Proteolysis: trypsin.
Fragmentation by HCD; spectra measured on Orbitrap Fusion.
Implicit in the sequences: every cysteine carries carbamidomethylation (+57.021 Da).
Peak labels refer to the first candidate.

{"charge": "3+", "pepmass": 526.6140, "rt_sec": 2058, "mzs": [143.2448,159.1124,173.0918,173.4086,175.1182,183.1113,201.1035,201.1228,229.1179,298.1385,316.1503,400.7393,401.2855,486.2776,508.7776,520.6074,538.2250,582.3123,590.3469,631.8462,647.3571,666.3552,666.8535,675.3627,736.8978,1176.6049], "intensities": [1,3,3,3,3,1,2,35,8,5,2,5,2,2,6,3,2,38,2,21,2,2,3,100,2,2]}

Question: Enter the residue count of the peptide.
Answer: Its length is 13 residues.

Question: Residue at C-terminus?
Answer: Arginine, R.

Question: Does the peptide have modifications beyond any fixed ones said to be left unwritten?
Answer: No, there is none to report.

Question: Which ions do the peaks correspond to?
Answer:
| m/z | ion |
|---|---|
| 175.12 | y1 +R |
| 401.29 | y3 +LL |
| 400.74 | y6(2+) +RNE |
| 508.78 | y8(2+) +TD |
| 582.31 | y9(2+) +F |
| 631.85 | y10(2+) +V |
| 675.36 | y11(2+) +S |
| 229.12 | b2 +DL |
| 316.15 | b3 +S |
| 666.36 | y11-H2O(2+) |
| 666.85 | y11-NH3(2+) |
| 298.14 | b3-H2O |
| 201.12 | a2 |
| 520.61 | precursor-H2O(3+) |

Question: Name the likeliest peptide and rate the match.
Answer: DLSVFTDRNELLR - confident